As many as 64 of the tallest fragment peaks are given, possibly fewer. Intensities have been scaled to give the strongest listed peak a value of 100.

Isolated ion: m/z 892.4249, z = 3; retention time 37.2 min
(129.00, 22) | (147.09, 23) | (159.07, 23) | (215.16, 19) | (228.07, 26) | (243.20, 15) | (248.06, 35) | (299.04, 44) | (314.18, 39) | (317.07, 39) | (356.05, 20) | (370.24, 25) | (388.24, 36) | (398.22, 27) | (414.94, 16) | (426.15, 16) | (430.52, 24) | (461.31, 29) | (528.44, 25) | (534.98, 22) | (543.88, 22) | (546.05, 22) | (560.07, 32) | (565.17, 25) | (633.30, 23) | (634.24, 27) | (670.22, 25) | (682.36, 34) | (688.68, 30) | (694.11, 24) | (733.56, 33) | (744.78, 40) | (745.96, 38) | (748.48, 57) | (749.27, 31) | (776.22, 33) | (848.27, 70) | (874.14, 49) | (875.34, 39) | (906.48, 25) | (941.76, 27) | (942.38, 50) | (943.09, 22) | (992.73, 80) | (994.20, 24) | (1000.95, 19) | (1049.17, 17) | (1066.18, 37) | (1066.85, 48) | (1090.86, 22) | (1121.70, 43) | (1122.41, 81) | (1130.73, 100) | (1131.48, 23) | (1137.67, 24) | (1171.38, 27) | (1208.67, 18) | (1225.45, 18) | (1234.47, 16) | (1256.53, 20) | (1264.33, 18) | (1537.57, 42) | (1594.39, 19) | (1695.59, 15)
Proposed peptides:
#1 SATGVEFTTSGTSNTDSGKVNGSLETK [99%]
Modified residues: none
Neutral mass: 2674.253 Da
Residues whose order the peaks leave open: S1-A2, T9-S10, G11-T15, D16-V20, G22-E25
Ion assignments: 147.09: y1 | 248.06: y2 | 634.24: y6 | 748.48: y7 | 1234.47: y12 | 848.27: y17^2 | 942.38: y19^2 | 992.73: y20^2 | 1066.18: y21^2 | 1130.73: y22^2 | 1208.67: y24^2 | 159.07: b2 | 317.07: b4 | 129.00: y1-H2O | 299.04: b4-H2O | 398.22: b5-H2O | 1256.53: b26-NH3^2 or b26-H2O^2

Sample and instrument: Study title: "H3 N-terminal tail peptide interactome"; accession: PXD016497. Organism(s): Xenopus laevis. Recorded for this sample: material: egg extract; extract: biotinylated H3.3 N-terminal tail peptide pull-down, streptavidin beads. enzyme=trypsin. The measurements used Orbitrap Fusion as the mass spectrometer and HCD for fragmentation. Fragment m/z values are accurate only to about 0.5.